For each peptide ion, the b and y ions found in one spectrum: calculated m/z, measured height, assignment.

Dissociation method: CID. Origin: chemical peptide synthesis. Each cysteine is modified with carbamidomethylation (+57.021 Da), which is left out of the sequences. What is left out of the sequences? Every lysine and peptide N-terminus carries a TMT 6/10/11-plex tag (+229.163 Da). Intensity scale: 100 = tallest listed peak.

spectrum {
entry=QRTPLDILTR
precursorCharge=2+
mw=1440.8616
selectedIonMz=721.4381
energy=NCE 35
1267.757[6] (b9)
1166.709[2] (b8)
1053.625[2] (b7)
940.541[93] (b6)
928.546[7] (y8)
827.499[5] (y7)
825.514[2] (b5)
712.430[22] (b4)
634.382[7] (b9^2)
617.362[3] (y5)
615.378[2] (b3)
583.858[4] (b8^2)
527.316[3] (b7^2)
514.330[4] (b2)
502.335[100] (y4)
470.774[12] (b6^2)
389.251[2] (y3)
358.229[2] (b1)
}

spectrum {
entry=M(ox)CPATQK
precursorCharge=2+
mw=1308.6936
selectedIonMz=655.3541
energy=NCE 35
934.432[30] (b6)
933.503[81] (y6)
806.374[12] (b5)
773.472[100] (y5)
705.326[15] (b4)
676.419[6] (y4)
634.289[9] (b3)
605.382[27] (y3)
537.236[36] (b2)
504.334[22] (y2)
387.240[2] (y5^2)
377.206[34] (b1)
376.276[37] (y1)
}

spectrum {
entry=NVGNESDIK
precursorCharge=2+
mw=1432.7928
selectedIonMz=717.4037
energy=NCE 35
1090.594[18] (y8)
1058.532[13] (b8)
991.526[28] (y7)
945.448[100] (b7)
934.504[6] (y6)
830.421[4] (b6)
820.461[4] (y5)
743.389[15] (b5)
691.419[17] (y4)
614.346[7] (b4)
604.387[5] (y3)
545.801[4] (y8^2)
500.303[5] (b3)
489.360[91] (y2)
443.282[11] (b2)
376.276[20] (y1)
346.213[1] (y4^2)
344.213[15] (b1)
}

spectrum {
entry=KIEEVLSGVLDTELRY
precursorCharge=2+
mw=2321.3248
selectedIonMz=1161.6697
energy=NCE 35
1985.157[4] (b14)
1872.073[16] (b13)
1743.030[3] (b12)
1735.911[20] (y15)
1641.983[93] (b11)
1622.827[19] (y14)
1526.956[17] (b10)
1493.785[21] (y13)
1413.872[40] (b9)
1364.742[29] (y12)
1314.803[16] (b8)
1265.674[39] (y11)
1257.782[17] (b7)
1170.750[24] (b6)
1152.589[12] (y10)
1071.133[61] (b15^2)
1065.557[29] (y9)
1057.666[64] (b5)
1008.536[10] (y8)
993.082[15] (b14^2)
958.597[59] (b4)
936.540[13] (b13^2)
909.468[28] (y7)
872.019[6] (b12^2)
868.459[5] (y15^2)
829.555[32] (b3)
821.495[19] (b11^2)
811.917[4] (y14^2)
796.384[14] (y6)
763.982[10] (b10^2)
747.396[3] (y13^2)
707.440[23] (b9^2)
700.512[14] (b2)
682.875[6] (y12^2)
681.357[100] (y5)
657.905[20] (b8^2)
633.340[2] (y11^2)
587.428[39] (b1)
580.309[6] (y4)
576.798[2] (y10^2)
451.266[22] (y3)
338.182[1] (y2)
}

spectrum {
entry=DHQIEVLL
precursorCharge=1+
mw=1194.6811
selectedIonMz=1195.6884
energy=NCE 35
1064.594[44] (b7)
951.510[80] (b6)
852.441[100] (b5)
851.499[8] (y7)
723.399[37] (b4)
610.315[42] (b3)
482.256[13] (b2)
345.197[4] (b1)
}

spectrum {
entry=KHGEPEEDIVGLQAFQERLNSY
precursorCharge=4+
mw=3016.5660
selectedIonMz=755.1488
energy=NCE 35
1127.548[3] (y9)
1056.511[7] (y8)
1055.073[5] (b15^2)
981.538[11] (b14^2)
946.171[28] (b21^3)
946.020[12] (b13^2)
941.471[7] (y16^2)
917.161[100] (b20^3)
910.551[3] (b4)
909.442[6] (y7)
881.991[13] (b12^2)
879.146[84] (b19^3)
841.452[46] (b18^3)
825.449[30] (b11^2)
796.938[20] (b10^2)
789.418[20] (b17^3)
781.508[6] (b3)
762.894[1] (y13^2)
747.404[3] (b9^2)
746.404[9] (b16^3)
724.487[5] (b2)
713.360[1] (y12^2)
703.718[11] (b15^3)
690.862[8] (b8^2)
684.849[3] (y11^2)
654.695[69] (b14^3)
652.341[8] (y5)
633.348[3] (b7^2)
631.016[26] (b13^3)
628.307[2] (y10^2)
588.330[10] (b12^3)
587.428[2] (b1)
568.827[1] (b6^2)
564.278[1] (y9^2)
550.635[17] (b11^3)
531.628[4] (b10^3)
528.759[2] (y8^2)
498.605[3] (b9^3)
496.240[2] (y4)
460.910[3] (b8^3)
455.779[3] (b4^2)
383.156[2] (y3)
269.113[4] (y2)
}

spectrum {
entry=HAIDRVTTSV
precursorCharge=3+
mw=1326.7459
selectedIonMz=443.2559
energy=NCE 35
777.410[4] (y7)
605.841[100] (b9^2)
562.325[37] (b8^2)
511.801[8] (b7^2)
461.277[3] (b6^2)
411.743[2] (b5^2)
389.209[3] (y7^2)
367.229[3] (b1)
306.166[2] (y3)
276.179[2] (b3^2)
205.118[6] (y2)
}

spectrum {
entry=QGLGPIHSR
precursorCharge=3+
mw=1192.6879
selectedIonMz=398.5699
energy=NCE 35
795.493[9] (b6)
666.368[18] (y6)
609.347[21] (y5)
585.356[85] (b4)
528.334[64] (b3)
512.294[22] (y4)
510.295[5] (b8^2)
466.779[19] (b7^2)
418.741[1] (y8^2)
415.250[39] (b2)
390.230[5] (y7^2)
358.229[3] (b1)
333.688[100] (y6^2)
305.177[83] (y5^2)
262.151[25] (y2)
200.109[15] (y3^2)
175.119[12] (y1)
}

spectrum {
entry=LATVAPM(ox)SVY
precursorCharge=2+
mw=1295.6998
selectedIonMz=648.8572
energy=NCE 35
685.445[100] (b5)
683.307[33] (y6)
614.407[33] (b4)
612.270[56] (y5)
}

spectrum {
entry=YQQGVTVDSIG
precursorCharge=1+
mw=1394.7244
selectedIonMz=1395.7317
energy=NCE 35
1320.700[8] (b10)
1207.616[21] (b9)
1120.584[100] (b8)
1005.557[33] (b7)
906.488[38] (b6)
805.441[54] (b5)
706.372[33] (b4)
649.351[25] (b3)
521.292[17] (b2)
}

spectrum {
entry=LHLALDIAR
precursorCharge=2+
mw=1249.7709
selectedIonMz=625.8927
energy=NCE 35
1076.667[23] (b8)
1005.629[8] (b7)
908.531[50] (y8)
892.545[100] (b6)
777.518[10] (b5)
771.472[24] (y7)
664.434[22] (b4)
658.388[25] (y6)
593.397[48] (b3)
587.351[23] (y5)
538.837[10] (b8^2)
503.318[5] (b7^2)
480.313[25] (b2)
474.267[8] (y4)
454.769[10] (y8^2)
446.776[40] (b6^2)
389.263[3] (b5^2)
386.240[1] (y7^2)
359.240[72] (y3)
343.254[33] (b1)
332.721[7] (b4^2)
246.156[2] (y2)
175.119[3] (y1)
}

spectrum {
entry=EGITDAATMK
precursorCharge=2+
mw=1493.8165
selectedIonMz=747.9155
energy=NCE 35
1136.618[55] (y9)
1119.555[22] (b9)
1079.597[9] (y8)
988.515[32] (b8)
966.513[92] (y7)
887.467[53] (b7)
865.465[39] (y6)
816.430[43] (b6)
750.438[12] (y5)
745.393[2] (b5)
679.401[46] (y4)
630.366[52] (b4)
608.364[88] (y3)
529.318[100] (b3)
507.316[58] (y2)
483.760[2] (y7^2)
433.236[2] (y6^2)
416.234[56] (b2)
376.276[69] (y1)
375.723[4] (y5^2)
359.213[58] (b1)
}

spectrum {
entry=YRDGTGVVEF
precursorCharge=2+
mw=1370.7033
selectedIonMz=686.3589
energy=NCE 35
1206.632[4] (b9)
1077.589[15] (b8)
979.484[7] (y9)
978.521[18] (b7)
879.452[4] (b6)
822.431[2] (b5)
721.383[1] (b4)
708.356[4] (y7)
664.362[45] (b3)
651.335[2] (y6)
603.819[100] (b9^2)
550.287[2] (y5)
549.335[4] (b2)
539.298[63] (b8^2)
493.266[5] (y4)
489.764[27] (b7^2)
440.230[12] (b6^2)
411.719[1] (b5^2)
394.197[2] (y3)
393.234[7] (b1)
295.129[2] (y2)
}